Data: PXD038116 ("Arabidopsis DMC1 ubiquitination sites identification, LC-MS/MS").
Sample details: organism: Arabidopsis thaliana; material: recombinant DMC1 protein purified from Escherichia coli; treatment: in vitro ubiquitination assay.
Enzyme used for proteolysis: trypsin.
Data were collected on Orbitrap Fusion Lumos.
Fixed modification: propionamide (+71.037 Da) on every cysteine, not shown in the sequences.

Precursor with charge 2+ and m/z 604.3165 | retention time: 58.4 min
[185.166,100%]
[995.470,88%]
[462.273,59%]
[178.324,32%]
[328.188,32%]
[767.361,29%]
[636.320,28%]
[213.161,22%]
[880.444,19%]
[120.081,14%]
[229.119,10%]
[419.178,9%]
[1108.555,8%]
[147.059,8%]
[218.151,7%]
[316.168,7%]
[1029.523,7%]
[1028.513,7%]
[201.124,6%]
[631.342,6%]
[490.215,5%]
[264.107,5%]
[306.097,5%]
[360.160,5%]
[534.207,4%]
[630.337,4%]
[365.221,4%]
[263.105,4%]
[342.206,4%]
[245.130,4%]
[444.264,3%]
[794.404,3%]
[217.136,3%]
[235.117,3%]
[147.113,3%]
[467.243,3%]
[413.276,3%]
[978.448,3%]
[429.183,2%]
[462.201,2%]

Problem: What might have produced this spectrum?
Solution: VIDLMCPFAK
Confidence in the match: firm, 99%

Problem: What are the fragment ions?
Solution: y1 147.113 | y2 218.151 | y3 365.221 | y4 462.273 | y5 636.320 | y6 767.361 | y7 880.444 | y8 995.470 | y9 1108.555 | b2 213.161 | b3 328.188 | y2-NH3 201.124 | y4-H2O 444.264 | y8-NH3 978.448 | a2 185.166 | int. PF-CO 217.136 | int. ID 229.119 | int. PF 245.130 | int. MC 306.097 | int. PFA 316.168 | int. IDL 342.206 | int. DLM 360.160 | int. LMC 419.178 | int. CPFA 490.215 | int. DLMC 534.207 | immonium F 120.081

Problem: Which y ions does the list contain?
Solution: y1, y2, y3, y4, y5, y6, y7, y8 and y9.

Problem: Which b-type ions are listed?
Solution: b2 and b3.

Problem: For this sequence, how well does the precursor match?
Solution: The theoretical m/z is 604.3143, which gives an error of +3.6 ppm.

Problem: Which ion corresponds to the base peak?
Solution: Ion a2 is the peak at m/z 185.166: the first 2 residues (VI), charge 1+, minus CO.